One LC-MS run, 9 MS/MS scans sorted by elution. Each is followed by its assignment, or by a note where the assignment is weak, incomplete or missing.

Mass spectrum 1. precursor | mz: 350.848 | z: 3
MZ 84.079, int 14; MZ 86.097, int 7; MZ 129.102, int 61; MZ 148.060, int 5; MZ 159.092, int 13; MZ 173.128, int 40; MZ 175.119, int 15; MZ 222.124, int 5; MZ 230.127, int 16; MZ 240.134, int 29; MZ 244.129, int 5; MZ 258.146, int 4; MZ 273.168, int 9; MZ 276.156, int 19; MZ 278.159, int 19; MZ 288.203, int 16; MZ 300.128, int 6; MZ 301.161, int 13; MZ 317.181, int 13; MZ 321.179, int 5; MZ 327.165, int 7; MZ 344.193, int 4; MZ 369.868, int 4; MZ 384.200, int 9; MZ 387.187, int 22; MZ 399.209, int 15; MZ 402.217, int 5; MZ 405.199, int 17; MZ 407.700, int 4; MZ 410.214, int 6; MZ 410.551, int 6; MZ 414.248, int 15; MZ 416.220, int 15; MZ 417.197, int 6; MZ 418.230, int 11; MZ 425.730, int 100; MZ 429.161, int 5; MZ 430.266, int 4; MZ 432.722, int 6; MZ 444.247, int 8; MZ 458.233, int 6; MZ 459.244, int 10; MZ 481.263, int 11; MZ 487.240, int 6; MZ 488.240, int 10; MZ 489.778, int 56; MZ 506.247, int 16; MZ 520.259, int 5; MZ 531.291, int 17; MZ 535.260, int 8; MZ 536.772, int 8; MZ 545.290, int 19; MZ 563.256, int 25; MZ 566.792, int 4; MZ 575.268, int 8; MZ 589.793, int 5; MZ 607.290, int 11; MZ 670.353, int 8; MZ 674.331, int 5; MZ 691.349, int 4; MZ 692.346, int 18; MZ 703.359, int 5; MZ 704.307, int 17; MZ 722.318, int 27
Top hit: no reliable match

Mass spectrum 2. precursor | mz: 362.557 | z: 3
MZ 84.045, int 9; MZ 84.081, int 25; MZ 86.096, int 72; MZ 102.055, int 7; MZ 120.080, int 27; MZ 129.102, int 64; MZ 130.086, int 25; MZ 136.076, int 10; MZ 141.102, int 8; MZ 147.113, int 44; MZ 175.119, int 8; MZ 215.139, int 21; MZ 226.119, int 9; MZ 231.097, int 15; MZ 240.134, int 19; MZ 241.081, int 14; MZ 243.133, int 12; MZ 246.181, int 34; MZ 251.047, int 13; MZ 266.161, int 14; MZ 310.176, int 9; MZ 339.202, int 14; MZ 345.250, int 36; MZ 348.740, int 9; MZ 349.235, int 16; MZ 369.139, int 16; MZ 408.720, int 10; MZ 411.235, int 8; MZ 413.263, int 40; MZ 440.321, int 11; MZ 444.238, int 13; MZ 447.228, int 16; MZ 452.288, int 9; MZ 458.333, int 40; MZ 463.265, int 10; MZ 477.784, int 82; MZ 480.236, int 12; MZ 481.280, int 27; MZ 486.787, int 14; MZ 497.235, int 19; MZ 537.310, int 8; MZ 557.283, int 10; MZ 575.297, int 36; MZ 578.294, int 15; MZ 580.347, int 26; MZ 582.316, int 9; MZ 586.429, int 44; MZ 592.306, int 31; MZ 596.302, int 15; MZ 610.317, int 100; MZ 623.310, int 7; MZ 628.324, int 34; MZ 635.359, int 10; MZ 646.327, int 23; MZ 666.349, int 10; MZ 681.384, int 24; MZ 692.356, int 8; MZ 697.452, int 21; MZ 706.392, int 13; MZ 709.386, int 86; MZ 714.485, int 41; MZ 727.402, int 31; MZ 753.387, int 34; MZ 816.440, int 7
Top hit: IEEQKIVVK [almost certain]
Formula: C49H88N12O15 | Order not fixed by the main ion series: none
Annotation:
immonium E-H2O 84.05
immonium K-NH3 84.08
immonium L/I 86.10
immonium E 102.06
y1-H2O 129.10
y1-NH3 130.09
y1 147.11
a2 215.14
b2 243.13
y2 246.18
y3 345.25
y6-NH3^2 349.24
y7-H2O^2 413.26
y4-H2O 440.32
y4 458.33
y8-H2O^2 477.78
y8^2 486.79
y5 586.43
b5-H2O 610.32
b5 628.32
y6-NH3 697.45
y6 714.49

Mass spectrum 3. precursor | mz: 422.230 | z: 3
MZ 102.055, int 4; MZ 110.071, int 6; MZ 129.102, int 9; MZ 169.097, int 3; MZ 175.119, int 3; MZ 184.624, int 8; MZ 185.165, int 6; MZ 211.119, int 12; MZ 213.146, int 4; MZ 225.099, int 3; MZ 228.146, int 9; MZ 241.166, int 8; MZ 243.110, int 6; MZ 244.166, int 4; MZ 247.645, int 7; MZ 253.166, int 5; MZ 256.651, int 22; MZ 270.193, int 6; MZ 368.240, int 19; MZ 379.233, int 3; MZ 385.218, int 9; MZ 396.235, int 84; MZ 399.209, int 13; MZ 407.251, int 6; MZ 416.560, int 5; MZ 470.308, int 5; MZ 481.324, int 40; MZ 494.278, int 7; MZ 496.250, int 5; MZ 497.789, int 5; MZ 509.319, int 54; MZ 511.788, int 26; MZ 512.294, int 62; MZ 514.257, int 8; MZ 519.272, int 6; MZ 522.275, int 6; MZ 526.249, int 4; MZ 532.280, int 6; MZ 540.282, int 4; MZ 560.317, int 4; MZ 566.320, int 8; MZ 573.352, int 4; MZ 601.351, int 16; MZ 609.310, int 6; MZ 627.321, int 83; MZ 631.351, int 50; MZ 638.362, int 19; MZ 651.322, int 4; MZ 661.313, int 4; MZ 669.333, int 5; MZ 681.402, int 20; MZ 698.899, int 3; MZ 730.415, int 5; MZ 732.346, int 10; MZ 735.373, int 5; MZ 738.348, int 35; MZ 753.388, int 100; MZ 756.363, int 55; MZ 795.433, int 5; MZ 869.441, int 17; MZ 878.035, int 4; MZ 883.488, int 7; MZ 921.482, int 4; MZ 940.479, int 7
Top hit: ARPALEDLRHS [almost certain]
Formula: C53H89N19O17 | Order not fixed by the main ion series: A1-R2, H10-S11
Annotation:
immonium E 102.06
immonium H 110.07
internal PA 169.10
b2-NH3 211.12
y2-H2O 225.10
b2 228.15
y2 243.11
y4-H2O^2 247.65
y4^2 256.65
internal LR 270.19
a4 368.24
internal DLR 385.22
b4 396.24
y3 399.21
internal LRH 407.25
a5 481.32
y4-H2O 494.28
b5 509.32
b9^2 511.79
y4 512.29
y9^2 519.27
internal DLRH 522.28
internal PALED 526.25
y5-H2O 609.31
y5 627.32
b6 638.36
b7-H2O 735.37
y6-H2O 738.35
b7 753.39
y6 756.36
y7 869.44
y8 940.48

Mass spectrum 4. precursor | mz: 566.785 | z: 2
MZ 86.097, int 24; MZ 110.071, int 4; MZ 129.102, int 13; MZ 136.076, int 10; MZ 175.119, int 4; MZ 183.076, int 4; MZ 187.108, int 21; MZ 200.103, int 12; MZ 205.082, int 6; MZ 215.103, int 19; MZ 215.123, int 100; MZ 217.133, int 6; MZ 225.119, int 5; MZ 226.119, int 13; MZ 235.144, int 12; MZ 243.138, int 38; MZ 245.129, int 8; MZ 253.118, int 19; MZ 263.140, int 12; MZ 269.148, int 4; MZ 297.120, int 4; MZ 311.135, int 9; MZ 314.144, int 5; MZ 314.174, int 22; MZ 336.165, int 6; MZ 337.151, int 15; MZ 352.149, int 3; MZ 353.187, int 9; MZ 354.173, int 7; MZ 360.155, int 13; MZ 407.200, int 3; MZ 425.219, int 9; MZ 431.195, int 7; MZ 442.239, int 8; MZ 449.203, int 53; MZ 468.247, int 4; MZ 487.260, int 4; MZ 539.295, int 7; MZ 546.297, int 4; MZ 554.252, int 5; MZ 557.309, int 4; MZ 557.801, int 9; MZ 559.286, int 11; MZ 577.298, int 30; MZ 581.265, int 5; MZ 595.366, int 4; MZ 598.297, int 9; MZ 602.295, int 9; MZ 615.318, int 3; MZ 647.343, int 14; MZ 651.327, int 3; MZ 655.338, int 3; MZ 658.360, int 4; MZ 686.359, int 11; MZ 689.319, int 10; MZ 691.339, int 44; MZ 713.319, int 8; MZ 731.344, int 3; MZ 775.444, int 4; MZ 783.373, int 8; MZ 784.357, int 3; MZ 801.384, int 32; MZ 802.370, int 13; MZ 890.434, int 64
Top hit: IEAQNKPFDA [almost certain]
Formula: C50H77N13O17 | Order not fixed by the main ion series: I1-E2, D9-A10
Annotation:
immonium L/I 86.10
internal AQ 200.10
y2 205.08
internal PF-CO 217.13
internal PF 245.13
internal AQN 314.14
b3 314.17
y3 352.15
internal PFD 360.16
y4-H2O 431.20
internal AQNK 442.24
y4 449.20
y5-H2O 559.29
y5 577.30
y6 691.34
y7-H2O 801.38
y7-NH3 802.37
y8 890.43

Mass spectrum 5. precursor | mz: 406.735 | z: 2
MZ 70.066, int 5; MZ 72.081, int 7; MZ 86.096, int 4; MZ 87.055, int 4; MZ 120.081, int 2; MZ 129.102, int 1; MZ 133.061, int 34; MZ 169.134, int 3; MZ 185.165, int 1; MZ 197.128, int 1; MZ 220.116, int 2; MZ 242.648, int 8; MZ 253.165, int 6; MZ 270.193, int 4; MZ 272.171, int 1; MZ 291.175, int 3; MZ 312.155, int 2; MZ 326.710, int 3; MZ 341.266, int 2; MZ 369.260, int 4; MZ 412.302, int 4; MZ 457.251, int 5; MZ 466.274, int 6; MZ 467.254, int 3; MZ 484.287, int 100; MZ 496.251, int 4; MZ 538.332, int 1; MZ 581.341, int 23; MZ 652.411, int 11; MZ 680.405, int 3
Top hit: LRVDPVN [highly likely]
Formula: C35H61N11O11 | Order not fixed by the main ion series: L1-R2
Annotation:
immonium P 70.07
immonium V 72.08
immonium L/I 86.10
immonium N 87.06
y1 133.06
internal PV-CO 169.13
internal PV 197.13
b4^2 242.65
b2-NH3 253.17
b2 270.19
b5^2 291.18
y3-NH3 312.16
a3 341.27
b3 369.26
b4-H2O 466.27
b4 484.29
b5 581.34
a6 652.41
b6 680.41

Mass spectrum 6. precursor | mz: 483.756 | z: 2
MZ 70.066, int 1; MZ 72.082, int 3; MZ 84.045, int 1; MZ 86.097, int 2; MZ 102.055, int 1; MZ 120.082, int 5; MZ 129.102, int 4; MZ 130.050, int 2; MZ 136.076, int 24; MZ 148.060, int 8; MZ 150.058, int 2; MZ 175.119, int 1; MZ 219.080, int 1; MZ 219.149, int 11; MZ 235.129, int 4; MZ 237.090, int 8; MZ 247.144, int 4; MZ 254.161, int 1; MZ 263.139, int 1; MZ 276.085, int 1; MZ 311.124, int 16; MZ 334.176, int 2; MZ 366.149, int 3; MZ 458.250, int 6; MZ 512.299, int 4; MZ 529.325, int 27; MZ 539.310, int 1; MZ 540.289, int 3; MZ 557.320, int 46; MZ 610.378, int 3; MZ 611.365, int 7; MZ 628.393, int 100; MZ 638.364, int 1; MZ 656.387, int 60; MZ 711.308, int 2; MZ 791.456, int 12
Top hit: RPFGVVYE [almost certain]
Formula: C46H67N11O12 | Order not fixed by the main ion series: R1-P2, F3-G4
Annotation:
immonium P 70.07
immonium V 72.08
immonium E-H2O 84.05
immonium E 102.06
immonium F 120.08
y1-H2O 130.05
immonium Y 136.08
y1 148.06
b2 254.16
internal VY 263.14
y2 311.12
b4 458.25
a5 529.33
b5-H2O 539.31
b5-NH3 540.29
b5 557.32
a6 628.39
b6 656.39

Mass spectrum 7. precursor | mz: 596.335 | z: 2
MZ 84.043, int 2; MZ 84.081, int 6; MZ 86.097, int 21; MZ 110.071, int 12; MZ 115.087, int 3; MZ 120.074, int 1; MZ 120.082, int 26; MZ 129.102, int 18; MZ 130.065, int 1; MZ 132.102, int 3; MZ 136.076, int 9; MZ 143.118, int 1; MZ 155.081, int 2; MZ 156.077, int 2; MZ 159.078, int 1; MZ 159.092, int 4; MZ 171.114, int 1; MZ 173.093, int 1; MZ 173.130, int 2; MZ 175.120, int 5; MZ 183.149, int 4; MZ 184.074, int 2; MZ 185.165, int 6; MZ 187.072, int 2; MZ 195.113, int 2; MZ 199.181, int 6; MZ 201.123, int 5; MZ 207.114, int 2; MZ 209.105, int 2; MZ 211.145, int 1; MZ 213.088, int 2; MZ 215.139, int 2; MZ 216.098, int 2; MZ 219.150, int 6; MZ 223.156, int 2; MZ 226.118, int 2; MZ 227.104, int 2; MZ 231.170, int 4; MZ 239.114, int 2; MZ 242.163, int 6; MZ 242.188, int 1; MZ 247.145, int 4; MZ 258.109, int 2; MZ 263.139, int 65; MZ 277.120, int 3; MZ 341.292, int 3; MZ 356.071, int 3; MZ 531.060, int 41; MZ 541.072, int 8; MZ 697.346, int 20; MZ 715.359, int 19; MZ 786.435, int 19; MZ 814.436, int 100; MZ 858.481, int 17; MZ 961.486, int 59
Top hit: KLEQDTVFVL [highly likely]
Formula: C55H90N12O17 | Order not fixed by the main ion series: K1-L2, E3-T6
Annotation:
immonium E-H2O 84.04
immonium K-NH3 84.08
immonium L/I 86.10
immonium F 120.08
y1 132.10
internal TV-CO 173.13
internal TV 201.12
internal VF-CO 219.15
y2 231.17
b2 242.19
internal VF 247.15
internal EQ 258.11
b6-H2O 697.35
b6 715.36
a7 786.44
b7 814.44
b8 961.49

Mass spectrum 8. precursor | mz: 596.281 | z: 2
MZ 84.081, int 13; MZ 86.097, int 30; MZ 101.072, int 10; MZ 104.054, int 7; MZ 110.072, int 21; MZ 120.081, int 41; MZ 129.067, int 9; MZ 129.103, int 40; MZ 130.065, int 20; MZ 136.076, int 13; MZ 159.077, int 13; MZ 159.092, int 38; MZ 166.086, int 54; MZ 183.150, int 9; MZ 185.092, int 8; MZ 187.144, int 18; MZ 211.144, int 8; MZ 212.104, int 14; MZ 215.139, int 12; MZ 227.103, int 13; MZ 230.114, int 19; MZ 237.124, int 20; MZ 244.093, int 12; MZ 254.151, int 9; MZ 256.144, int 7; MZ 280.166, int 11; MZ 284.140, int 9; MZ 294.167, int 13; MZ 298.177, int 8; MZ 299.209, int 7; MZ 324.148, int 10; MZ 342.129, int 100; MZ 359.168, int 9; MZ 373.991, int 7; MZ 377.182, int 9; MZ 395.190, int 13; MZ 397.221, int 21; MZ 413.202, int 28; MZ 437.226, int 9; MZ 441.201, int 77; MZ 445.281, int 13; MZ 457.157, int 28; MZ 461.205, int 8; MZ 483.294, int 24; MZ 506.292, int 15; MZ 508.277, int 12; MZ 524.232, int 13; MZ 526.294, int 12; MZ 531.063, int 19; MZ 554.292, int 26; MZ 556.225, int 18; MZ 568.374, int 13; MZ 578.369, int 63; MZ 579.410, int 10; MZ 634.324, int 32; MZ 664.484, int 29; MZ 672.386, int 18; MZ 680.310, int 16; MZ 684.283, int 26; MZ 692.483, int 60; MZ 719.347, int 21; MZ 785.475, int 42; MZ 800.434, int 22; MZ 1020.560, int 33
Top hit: GADPEDVITGAF [highly likely]
Formula: C52H78N12O20 | Order not fixed by the main ion series: G1-A2, P4-V7, T9-G10
Annotation:
immonium L/I 86.10
a2 101.07
immonium F 120.08
b2 129.07
y1 166.09
y2 237.12
b3 244.09
y4-H2O 377.18
y4 395.19
y5 508.28
b7 684.28

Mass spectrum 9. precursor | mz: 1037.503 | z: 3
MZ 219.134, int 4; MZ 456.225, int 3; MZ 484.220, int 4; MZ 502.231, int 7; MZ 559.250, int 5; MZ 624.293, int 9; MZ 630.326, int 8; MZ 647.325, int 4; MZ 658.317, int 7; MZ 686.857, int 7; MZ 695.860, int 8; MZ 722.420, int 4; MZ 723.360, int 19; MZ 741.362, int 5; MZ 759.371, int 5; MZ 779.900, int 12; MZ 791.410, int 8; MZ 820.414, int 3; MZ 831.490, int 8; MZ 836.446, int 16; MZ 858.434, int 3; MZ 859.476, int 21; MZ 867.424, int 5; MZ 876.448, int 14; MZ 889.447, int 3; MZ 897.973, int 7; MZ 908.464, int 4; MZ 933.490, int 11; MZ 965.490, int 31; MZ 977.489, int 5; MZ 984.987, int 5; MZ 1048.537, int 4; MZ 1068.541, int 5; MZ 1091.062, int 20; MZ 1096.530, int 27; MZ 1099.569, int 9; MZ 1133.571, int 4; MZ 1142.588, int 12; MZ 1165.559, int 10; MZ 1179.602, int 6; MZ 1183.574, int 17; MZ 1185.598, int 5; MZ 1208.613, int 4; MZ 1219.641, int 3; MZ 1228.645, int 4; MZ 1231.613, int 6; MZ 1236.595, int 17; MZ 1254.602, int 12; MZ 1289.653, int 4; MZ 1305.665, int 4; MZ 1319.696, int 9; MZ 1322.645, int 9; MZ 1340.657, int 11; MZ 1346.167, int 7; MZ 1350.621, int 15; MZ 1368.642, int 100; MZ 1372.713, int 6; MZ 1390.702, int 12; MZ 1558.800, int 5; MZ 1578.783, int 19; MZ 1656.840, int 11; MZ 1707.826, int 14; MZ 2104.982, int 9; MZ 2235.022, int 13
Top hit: GMNALHVLEMSANPLENNGIEPGAFEGVTV [highly likely]
Formula: C134H212N36O45S2 | Order not fixed by the main ion series: G1-H6, P14-L15, N18-E21, P22-V28, T29-V30
Annotation:
y2 219.13
internal PGAFE 502.23
internal PGAFEG 559.25
b6 624.29
b7 723.36
b8 836.45
y9-H2O 858.43
y9 876.45
b9 965.49
a10 1068.54
b10 1096.53
b11-H2O 1165.56
b11 1183.57
b12-H2O 1236.60
b12 1254.60
y13 1289.65
b13-H2O 1350.62
b13 1368.64
b15 1578.78
b16 1707.83

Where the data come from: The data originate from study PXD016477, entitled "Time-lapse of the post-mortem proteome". Sample species: Mus musculus. Experimental condition: strain: CBB6F1; material: mandible (dentary); genotype: wild type; treatment: post-mortem at 21 °C; time: 24 h post-mortem. Digested with trypsin. The mass spectrometer was Q Exactive.